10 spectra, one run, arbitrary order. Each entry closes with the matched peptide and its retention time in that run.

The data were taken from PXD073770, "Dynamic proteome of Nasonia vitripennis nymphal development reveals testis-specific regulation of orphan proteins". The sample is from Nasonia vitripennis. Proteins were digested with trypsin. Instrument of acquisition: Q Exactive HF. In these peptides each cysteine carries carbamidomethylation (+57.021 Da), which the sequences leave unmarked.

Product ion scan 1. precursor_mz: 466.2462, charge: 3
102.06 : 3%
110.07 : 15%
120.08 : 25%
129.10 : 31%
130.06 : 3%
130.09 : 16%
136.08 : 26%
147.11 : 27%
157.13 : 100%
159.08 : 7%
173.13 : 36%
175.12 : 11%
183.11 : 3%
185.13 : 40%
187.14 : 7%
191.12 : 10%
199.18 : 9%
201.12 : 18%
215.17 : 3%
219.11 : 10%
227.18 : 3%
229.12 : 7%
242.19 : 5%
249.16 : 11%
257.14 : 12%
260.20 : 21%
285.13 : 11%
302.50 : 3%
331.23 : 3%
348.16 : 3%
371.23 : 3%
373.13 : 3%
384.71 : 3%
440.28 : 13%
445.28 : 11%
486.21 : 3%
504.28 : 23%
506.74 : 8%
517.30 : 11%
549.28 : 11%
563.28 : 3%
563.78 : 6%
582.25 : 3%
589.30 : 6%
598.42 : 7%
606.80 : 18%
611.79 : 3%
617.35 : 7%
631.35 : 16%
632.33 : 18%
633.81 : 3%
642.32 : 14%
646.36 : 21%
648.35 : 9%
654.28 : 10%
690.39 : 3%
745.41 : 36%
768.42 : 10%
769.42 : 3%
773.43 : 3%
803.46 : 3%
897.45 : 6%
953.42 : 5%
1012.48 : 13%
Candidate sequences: {"LASLDEHWGQLK": "firm"}
Peak identities: 102.06: imm(E), 110.07: imm(H), 129.10: y1-H2O, 130.09: y1-NH3, 147.11: y1, 157.13: a2, 159.08: internal AS, 173.13: internal SL-CO, 183.11: internal SL-H2O, 185.13: b2, 201.12: internal SL, 229.12: internal LD, 242.19: y2-H2O, 260.20: y2, 371.23: y3-NH3, 384.71: y6++, 445.28: y4, 506.74: y8++, 563.28: y9++, 606.80: y10++, 631.35: y5, 633.81: y11-NH3++, 642.32: y11++, 768.42: y6, 897.45: y7, 1012.48: y8
Probable co-eluting peptide: AILDADALK, charge 2, m/z 465.27; its peaks: 331.23: y3, 517.30: y5, 632.33: y6, 745.41: y7
tR = 51.5 min

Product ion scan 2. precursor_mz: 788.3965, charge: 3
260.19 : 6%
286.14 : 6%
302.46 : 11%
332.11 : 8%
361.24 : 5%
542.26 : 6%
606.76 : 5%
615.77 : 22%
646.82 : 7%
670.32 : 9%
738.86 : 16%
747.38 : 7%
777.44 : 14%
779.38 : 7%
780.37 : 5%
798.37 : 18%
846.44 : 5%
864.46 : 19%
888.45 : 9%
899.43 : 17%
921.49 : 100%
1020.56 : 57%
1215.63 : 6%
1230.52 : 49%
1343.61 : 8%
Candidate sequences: {"ERQQQQTTDDIVGSSSEITLK": "firm"}
Peak identities: 260.19: y2, 332.11: internal TDD, 361.24: y3, 542.26: b4, 606.76: b10-H2O++, 615.77: b10++, 670.32: b5, 777.44: y7, 780.37: b6-H2O, 798.37: b6, 846.44: y8-H2O, 864.46: y8, 899.43: b7, 921.49: y9, 1020.56: y10, 1230.52: b10, 1343.61: b11
tR = 47.9 min

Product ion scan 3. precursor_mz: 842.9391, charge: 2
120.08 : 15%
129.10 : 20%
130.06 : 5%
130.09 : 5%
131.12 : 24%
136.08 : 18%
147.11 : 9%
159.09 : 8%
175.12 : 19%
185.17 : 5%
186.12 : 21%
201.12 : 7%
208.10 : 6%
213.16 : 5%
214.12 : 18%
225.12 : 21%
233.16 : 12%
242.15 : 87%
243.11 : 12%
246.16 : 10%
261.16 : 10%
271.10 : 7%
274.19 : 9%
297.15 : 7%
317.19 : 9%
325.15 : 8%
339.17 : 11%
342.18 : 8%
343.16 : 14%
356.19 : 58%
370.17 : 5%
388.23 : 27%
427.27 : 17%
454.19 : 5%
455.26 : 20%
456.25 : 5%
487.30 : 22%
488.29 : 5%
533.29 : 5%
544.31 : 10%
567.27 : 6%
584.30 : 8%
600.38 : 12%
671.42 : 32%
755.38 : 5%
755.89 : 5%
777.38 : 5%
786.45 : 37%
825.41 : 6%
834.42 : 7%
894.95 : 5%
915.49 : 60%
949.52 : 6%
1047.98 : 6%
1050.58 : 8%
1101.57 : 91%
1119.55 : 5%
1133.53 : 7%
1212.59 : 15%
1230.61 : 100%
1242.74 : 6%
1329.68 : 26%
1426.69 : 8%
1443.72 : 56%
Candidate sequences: {"LQNVEWEDALVAAAR": "firm"}
Peak identities: 159.09: imm(W), 175.12: y1, 185.17: internal LV-CO, 186.12: internal NV-CO, 213.16: internal LV, 214.12: internal NV, 225.12: b2-NH3, 242.15: b2, 243.11: internal QN, 246.16: y2, 317.19: y3, 325.15: internal NVE-H2O, 339.17: b3-NH3, 342.18: internal QNV, 343.16: internal NVE, 356.19: b3, 388.23: y4, 427.27: a4, 455.26: b4, 487.30: y5, 567.27: b5-NH3, 584.30: b5, 600.38: y6, 671.42: y7, 777.38: y14-H2O++, 786.45: y8, 834.42: p-NH3++, 915.49: y9, 1101.57: y10, 1212.59: y11-H2O, 1230.61: y11, 1329.68: y12, 1426.69: y13-NH3, 1443.72: y13
tR = 79.9 min

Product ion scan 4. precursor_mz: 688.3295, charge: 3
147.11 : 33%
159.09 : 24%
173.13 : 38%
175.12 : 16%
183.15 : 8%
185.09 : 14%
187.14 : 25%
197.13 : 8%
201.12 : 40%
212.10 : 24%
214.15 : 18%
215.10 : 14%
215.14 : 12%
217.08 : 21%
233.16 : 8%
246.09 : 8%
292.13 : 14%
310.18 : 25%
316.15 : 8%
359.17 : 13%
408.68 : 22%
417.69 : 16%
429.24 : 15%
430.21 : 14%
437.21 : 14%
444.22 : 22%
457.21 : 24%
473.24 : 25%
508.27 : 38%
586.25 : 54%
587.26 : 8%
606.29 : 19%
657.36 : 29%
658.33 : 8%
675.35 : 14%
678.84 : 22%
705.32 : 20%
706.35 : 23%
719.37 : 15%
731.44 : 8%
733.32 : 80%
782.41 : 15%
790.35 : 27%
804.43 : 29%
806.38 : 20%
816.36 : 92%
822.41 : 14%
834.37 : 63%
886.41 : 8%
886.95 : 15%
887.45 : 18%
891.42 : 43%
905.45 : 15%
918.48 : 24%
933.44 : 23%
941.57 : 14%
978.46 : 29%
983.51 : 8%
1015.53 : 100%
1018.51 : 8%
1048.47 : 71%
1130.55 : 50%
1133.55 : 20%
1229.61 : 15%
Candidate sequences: {"RQGDEFTVDPNFALYYK": "good"}
Peak identities: 147.11: y1, 173.13: internal TV-CO, 201.12: internal TV, 212.10: internal PN, 215.10: internal VD, 310.18: y2, 359.17: internal PNF, 408.68: b7-H2O++, 417.69: b7++, 430.21: internal PNFA, 457.21: b4, 473.24: y3, 508.27: y8++, 586.25: b5, 657.36: y5, 706.35: internal PNFALY, 733.32: b6, 804.43: y6, 806.38: a7, 816.36: b7-H2O, 834.37: b7, 905.45: a8, 918.48: y7, 933.44: b8, 1015.53: y8, 1048.47: b9, 1130.55: y9, 1229.61: y10
tR = 72.8 min

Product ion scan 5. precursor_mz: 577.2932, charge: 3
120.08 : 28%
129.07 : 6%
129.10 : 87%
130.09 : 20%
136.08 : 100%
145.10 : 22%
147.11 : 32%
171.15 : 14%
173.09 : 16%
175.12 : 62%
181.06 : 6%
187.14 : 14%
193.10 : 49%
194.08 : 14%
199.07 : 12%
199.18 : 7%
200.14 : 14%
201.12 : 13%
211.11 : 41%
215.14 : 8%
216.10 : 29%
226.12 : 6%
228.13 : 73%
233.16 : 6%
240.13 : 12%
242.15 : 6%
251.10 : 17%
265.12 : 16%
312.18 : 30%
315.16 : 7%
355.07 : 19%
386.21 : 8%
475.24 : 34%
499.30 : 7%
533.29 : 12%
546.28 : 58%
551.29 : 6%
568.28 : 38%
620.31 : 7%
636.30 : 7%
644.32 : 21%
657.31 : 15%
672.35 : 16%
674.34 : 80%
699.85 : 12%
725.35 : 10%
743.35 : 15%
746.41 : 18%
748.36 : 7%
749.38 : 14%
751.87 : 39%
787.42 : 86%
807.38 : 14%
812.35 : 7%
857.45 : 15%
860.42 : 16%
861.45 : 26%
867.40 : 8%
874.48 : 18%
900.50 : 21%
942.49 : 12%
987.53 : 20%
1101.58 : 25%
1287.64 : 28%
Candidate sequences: {"VQSQGENSLLQAYHR": "firm"}
Peak identities: 136.08: imm(Y), 175.12: y1, 200.14: a2, 201.12: internal SL, 211.11: b2-NH3, 216.10: internal QS, 228.13: b2, 242.15: internal LQ, 312.18: y2, 315.16: b3, 475.24: y3, 546.28: y4, 551.29: y9++, 644.32: y11++, 657.31: y5-NH3, 674.34: y5, 699.85: y12-NH3++, 743.35: y13-NH3++, 751.87: y13++, 787.42: y6, 807.38: y14-NH3++, 812.35: b8-H2O, 900.50: y7, 987.53: y8, 1101.58: y9, 1287.64: y11
tR = 39.6 min

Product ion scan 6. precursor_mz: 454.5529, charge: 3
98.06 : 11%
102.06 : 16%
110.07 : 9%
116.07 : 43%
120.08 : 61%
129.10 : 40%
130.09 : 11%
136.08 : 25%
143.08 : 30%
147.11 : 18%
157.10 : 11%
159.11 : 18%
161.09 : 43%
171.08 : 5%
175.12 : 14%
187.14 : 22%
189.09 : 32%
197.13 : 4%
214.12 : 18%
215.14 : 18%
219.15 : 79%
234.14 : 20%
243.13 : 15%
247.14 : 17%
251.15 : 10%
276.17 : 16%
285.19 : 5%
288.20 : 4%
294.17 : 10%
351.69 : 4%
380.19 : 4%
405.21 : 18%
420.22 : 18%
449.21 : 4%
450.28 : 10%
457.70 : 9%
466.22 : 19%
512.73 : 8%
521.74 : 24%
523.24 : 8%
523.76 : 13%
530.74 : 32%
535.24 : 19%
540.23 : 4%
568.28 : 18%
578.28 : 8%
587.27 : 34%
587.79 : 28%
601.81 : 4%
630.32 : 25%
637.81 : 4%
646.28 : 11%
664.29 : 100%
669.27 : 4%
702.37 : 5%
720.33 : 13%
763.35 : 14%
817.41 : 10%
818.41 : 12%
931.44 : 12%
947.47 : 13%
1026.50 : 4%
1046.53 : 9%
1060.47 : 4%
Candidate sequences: {"STLENDDHFRK": "firm"}
Peak identities: 102.06: imm(E), 110.07: imm(H), 120.08: imm(F), 129.10: y1-H2O, 130.09: y1-NH3, 147.11: y1, 161.09: a2, 171.08: b2-H2O, 189.09: b2, 294.17: y4++, 351.69: y5++, 450.28: y3, 466.22: y7++, 521.74: y8-H2O++, 530.74: y8++, 578.28: y9-H2O++, 637.81: y10++, 702.37: y5, 931.44: y7
tR = 15.9 min

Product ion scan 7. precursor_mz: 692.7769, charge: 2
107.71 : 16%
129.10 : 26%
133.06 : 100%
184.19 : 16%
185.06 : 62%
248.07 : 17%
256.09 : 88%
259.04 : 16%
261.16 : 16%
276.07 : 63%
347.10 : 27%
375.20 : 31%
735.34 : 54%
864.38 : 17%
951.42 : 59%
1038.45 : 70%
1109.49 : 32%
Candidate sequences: {"DCASSESCINNK": "firm"}
Peak identities: 129.10: y1-H2O, 248.07: a2, 261.16: y2, 276.07: b2, 347.10: b3, 375.20: y3, 735.34: y6, 864.38: y7, 951.42: y8, 1038.45: y9, 1109.49: y10
tR = 14.9 min

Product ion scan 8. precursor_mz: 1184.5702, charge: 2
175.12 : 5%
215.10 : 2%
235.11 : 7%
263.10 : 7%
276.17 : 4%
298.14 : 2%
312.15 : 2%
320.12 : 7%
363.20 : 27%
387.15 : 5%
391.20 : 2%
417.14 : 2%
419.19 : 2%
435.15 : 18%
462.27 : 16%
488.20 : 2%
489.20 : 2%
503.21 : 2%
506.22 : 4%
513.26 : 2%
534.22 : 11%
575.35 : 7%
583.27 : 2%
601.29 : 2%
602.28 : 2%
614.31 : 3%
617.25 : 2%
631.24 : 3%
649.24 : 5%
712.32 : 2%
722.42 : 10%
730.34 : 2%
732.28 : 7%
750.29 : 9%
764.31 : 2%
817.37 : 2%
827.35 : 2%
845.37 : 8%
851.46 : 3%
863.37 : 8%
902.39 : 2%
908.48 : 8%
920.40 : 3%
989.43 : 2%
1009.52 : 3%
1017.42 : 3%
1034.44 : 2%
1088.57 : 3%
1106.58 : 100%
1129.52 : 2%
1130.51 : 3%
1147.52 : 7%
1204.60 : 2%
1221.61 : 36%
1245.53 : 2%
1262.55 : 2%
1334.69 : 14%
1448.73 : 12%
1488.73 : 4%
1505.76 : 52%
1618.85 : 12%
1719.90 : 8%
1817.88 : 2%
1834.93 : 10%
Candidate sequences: {"DFGDVDTLGNLDPTGEFIVSTR": "firm"}
Peak identities: 175.12: y1, 215.10: internal DV, 235.11: a2, 263.10: b2, 276.17: y2, 320.12: b3, 363.20: y3, 387.15: internal GDVD, 417.14: b4-H2O, 419.19: internal FGDV, 435.15: b4, 462.27: y4, 506.22: a5, 534.22: b5, 575.35: y5, 649.24: b6, 722.42: y6, 732.28: b7-H2O, 750.29: b7, 845.37: b8-H2O, 851.46: y7, 863.37: b8, 902.39: b9-H2O, 908.48: y8, 920.40: b9, 1009.52: y9, 1017.42: b10-NH3, 1034.44: b10, 1088.57: y10-H2O, 1106.58: y10, 1129.52: b11-H2O, 1130.51: b11-NH3, 1147.52: b11, 1221.61: y11, 1245.53: b12-NH3, 1262.55: b12, 1334.69: y12, 1448.73: y13, 1488.73: y14-NH3, 1505.76: y14, 1618.85: y15, 1719.90: y16, 1817.88: y17-NH3
tR = 87.2 min

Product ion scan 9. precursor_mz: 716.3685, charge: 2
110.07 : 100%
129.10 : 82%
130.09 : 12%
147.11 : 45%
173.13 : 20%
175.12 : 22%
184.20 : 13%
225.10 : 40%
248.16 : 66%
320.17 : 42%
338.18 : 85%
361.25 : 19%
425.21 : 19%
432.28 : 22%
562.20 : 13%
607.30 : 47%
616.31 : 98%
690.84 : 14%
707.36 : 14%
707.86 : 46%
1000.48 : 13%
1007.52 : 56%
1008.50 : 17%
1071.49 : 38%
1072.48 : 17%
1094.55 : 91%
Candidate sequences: {"SLHSSCTNIALTK": "firm"}
Peak identities: 110.07: imm(H), 129.10: y1-H2O, 130.09: y1-NH3, 147.11: y1, 173.13: a2, 225.10: internal HS, 248.16: y2, 320.17: b3-H2O, 338.18: b3, 361.25: y3, 425.21: b4, 432.28: y4, 607.30: y11-H2O++, 616.31: y11++, 707.36: p-H2O++, 707.86: p-NH3++, 1007.52: y9, 1071.49: b10, 1094.55: y10
tR = 26.4 min

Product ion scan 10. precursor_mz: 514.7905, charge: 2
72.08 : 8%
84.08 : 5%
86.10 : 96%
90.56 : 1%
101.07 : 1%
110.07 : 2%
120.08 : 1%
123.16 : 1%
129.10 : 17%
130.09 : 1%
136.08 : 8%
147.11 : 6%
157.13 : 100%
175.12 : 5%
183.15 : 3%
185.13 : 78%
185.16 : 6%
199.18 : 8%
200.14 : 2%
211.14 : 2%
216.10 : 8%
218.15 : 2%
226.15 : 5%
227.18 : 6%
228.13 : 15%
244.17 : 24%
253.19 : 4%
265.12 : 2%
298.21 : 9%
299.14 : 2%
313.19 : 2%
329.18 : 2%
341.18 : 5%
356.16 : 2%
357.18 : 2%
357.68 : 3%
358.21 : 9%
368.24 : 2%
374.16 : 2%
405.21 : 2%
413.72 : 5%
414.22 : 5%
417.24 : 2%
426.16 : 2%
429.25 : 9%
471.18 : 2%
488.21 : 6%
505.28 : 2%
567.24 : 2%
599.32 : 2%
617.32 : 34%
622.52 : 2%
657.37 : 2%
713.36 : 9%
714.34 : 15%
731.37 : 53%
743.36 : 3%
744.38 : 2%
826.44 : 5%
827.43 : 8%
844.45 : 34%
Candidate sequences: {"ALLNTSANPK": "firm"}
Peak identities: 84.08: imm(K-NH3), 86.10: imm(L/I), 129.10: y1-H2O, 130.09: y1-NH3, 147.11: y1, 157.13: a2, 185.13: b2, 199.18: internal LL-CO, 200.14: internal LN-CO, 216.10: internal NT, 226.15: y2-H2O, 227.18: internal LL, 228.13: internal LN, 244.17: y2, 298.21: b3, 329.18: internal LNT, 341.18: y3-NH3, 357.18: y7-H2O++, 358.21: y3, 413.72: y8-H2O++, 414.22: y8-NH3++, 429.25: y4, 599.32: y6-H2O, 617.32: y6, 713.36: y7-H2O, 714.34: y7-NH3, 731.37: y7, 826.44: y8-H2O, 827.43: y8-NH3, 844.45: y8
tR = 27.1 min